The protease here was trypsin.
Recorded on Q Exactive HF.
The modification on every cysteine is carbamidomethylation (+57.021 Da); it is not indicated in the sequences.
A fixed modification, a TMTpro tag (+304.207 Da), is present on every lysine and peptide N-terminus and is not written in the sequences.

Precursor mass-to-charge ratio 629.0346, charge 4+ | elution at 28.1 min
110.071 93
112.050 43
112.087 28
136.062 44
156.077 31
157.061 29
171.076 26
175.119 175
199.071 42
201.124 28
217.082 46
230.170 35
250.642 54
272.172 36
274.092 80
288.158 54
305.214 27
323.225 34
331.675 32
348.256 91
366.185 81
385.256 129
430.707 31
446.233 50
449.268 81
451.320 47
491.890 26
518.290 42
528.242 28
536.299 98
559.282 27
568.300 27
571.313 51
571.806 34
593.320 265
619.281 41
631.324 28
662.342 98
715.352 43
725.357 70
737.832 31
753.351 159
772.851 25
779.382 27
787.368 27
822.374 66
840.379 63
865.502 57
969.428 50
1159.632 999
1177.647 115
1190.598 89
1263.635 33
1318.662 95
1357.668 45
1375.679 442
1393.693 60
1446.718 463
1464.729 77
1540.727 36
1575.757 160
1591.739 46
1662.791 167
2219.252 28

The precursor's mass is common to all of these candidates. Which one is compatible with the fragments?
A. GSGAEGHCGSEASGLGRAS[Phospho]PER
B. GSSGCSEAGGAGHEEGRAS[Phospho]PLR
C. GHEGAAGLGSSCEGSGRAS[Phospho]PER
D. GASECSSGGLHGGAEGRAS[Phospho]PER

The answer is GSSGCSEAGGAGHEEGRAS[Phospho]PLR, option B. Matched fragment ions of the b and y series: 2 for A, 10 for B, 1 for C and 2 for D.

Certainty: secure, 99%
Annotation: y1 at 175.119 | y3 at 385.256 | y14^3 at 491.890 | y15^2 at 772.851 | b2 at 449.268 | b3 at 536.299 | b4 at 593.320 | b5 at 753.351 | b6 at 840.379 | b7 at 969.428 | y11-H3PO4 at 1190.598 | y12-H3PO4^2 at 631.324 | y13-H3PO4 at 1318.662 | y14-H3PO4 at 1375.679 | y15-H3PO4 at 1446.718 | y16-H3PO4 at 1575.757 | y17-H3PO4 at 1662.791 | b3-H2O at 518.290 | b6-H2O at 822.374 | a5 at 725.357 | int SE-H2O at 199.071 | int SE at 217.082 | immonium H at 110.071 | immonium R-NH3 at 112.087 | tag ion at 305.214